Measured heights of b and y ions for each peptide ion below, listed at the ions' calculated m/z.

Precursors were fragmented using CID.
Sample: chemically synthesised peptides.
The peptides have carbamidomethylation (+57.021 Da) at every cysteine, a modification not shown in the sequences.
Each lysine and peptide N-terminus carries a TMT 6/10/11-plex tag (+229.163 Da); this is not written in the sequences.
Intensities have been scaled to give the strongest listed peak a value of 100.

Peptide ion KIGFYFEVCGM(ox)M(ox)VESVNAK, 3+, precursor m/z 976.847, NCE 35
376.276	64.99 <y1>
447.313	15.00 <y2>
452.805	5.00 <b4++>
534.336	15.00 <b5++>
561.356	70.02 <y3>
587.428	10.00 <b1>
607.871	10.00 <b6++>
635.323	5.00 <y9++>
660.424	30.00 <y4>
663.833	5.00 <y10++>
672.392	79.98 <b7++>
700.512	10.00 <b2>
721.926	70.02 <b8++>
743.849	10.00 <y11++>
747.456	85.01 <y5>
757.534	15.00 <b3>
793.383	15.00 <y12++>
801.941	54.98 <b9++>
830.452	45.00 <b10++>
857.904	10.00 <y13++>
876.499	100.00 <y6>
904.602	75.00 <b4>
931.438	20.00 <y14++>
1012.970	15.00 <y15++>
1027.022	70.02 <b13++>
1067.665	15.00 <b5>
1086.504	5.00 <y16++>
1091.543	54.98 <b14++>
1122.603	20.00 <y8>
1135.059	15.00 <b15++>
1171.557	5.00 <y18++>
1184.593	25.00 <b16++>
1214.734	15.00 <b6>
1241.615	20.00 <b17++>
1269.638	5.00 <y9>
1277.133	10.00 <b18++>
1326.660	15.00 <y10>
1343.776	25.00 <b7>
1442.845	30.00 <b8>
1486.690	10.00 <y11>
1602.875	10.00 <b9>

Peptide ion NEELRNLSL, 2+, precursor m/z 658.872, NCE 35
344.213	3.00 <b1>
422.748	1.00 <y7++>
436.245	5.00 <b5++>
446.261	1.00 <y4>
473.256	10.00 <b2>
493.267	6.00 <b6++>
549.809	6.00 <b7++>
593.325	18.99 <b8++>
602.362	100.00 <y5>
715.382	30.00 <b4>
844.489	6.00 <y7>
871.484	1.00 <b5>
973.531	3.00 <y8>

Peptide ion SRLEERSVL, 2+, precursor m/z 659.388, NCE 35
473.303	3.00 <b2>
474.303	10.00 <y4>
500.790	15.00 <b6++>
544.307	7.00 <b7++>
586.387	6.00 <b3>
593.841	32.01 <b8++>
603.346	100.00 <y5>
715.430	31.01 <b4>
732.389	2.00 <y6>
844.473	11.00 <b5>
845.473	8.00 <y7>

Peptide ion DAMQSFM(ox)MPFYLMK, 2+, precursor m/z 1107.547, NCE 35
345.197	17.00 <b1>
376.276	26.00 <y1>
416.234	10.00 <b2>
507.316	20.00 <y2>
547.275	26.00 <b3>
620.400	24.00 <y3>
675.333	32.01 <b4>
762.365	23.00 <b5>
770.384	2.00 <y10++>
783.464	17.00 <y4>
834.414	3.00 <y11++>
899.934	4.00 <y12++>
909.434	31.01 <b6>
930.532	8.00 <y5>
1027.585	100.00 <y6>
1056.469	18.99 <b7>
1158.625	40.99 <y7>
1187.510	27.00 <b8>
1305.661	11.00 <y8>
1431.631	15.00 <b10>
1452.729	13.00 <y9>
1539.761	8.00 <y10>
1594.694	5.00 <b11>
1667.820	4.00 <y11>
1707.778	11.00 <b12>
1798.860	7.00 <y12>
1838.819	7.00 <b13>
1869.897	5.00 <y13>

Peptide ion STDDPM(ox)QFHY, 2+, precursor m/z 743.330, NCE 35
319.140	9.00 <y2>
466.208	3.00 <y3>
533.277	18.99 <b3>
534.708	3.00 <y8++>
594.267	2.00 <y4>
648.304	100.00 <b4>
652.793	30.00 <b9++>
838.355	60.01 <y6>
892.392	3.00 <b6>
953.382	10.00 <y7>
1020.451	8.00 <b7>
1167.519	21.00 <b8>

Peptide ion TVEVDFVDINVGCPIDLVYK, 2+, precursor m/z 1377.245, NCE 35
430.286	5.00 <b2>
539.339	31.01 <y2>
559.329	26.00 <b3>
638.407	15.00 <y3>
658.397	16.00 <b4>
751.492	54.00 <y4>
753.913	10.00 <y11++>
773.424	93.02 <b5>
866.518	16.00 <y5>
867.969	16.00 <y13++>
917.503	4.00 <y14++>
920.493	37.99 <b6>
979.603	4.00 <y6>
991.037	11.00 <y15++>
1019.561	38.99 <b7>
1048.550	2.00 <y16++>
1076.655	45.00 <y7>
1098.085	2.00 <y17++>
1134.588	100.00 <b8>
1162.606	3.00 <y18++>
1212.140	3.00 <y19++>
1236.686	24.00 <y8>
1247.672	39.99 <b9>
1293.707	50.00 <y9>
1361.715	13.00 <b10>
1392.776	8.00 <y10>
1460.783	25.00 <b11>
1506.819	27.00 <y11>
1517.805	7.00 <b12>
1619.903	23.00 <y12>
1677.836	10.00 <b13>
1734.930	13.00 <y13>
1774.888	1.00 <b14>
1833.998	5.00 <y14>
1887.972	2.00 <b15>
1981.067	7.00 <y15>

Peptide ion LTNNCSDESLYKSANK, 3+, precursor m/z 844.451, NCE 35
343.254	13.16 <b1>
376.276	13.16 <y1>
444.302	6.58 <b2>
490.319	10.53 <y2>
503.326	10.53 <y5++>
558.345	6.58 <b3>
561.356	10.53 <y3>
584.858	14.48 <y6++>
641.400	10.53 <y7++>
648.388	30.27 <y4>
672.388	13.16 <b4>
684.916	34.20 <y8++>
749.438	100.00 <y9++>
806.951	82.91 <y10++>
832.418	18.42 <b5>
850.467	3.95 <y11++>
919.451	6.58 <b6>
930.482	14.48 <y12++>
942.482	35.52 <b12++>
985.998	14.48 <b13++>
987.504	10.53 <y13++>
1005.646	13.16 <y5>
1021.517	11.84 <b14++>
1034.477	43.43 <b7>
1044.525	18.42 <y14++>
1078.538	19.74 <b15++>
1095.049	31.57 <y15++>
1163.520	10.53 <b8>
1168.709	9.21 <y6>
1250.552	5.26 <b9>
1281.793	1.32 <y7>
1363.636	5.26 <b10>
1368.825	1.32 <y8>
1497.868	1.32 <y9>
1526.699	3.95 <b11>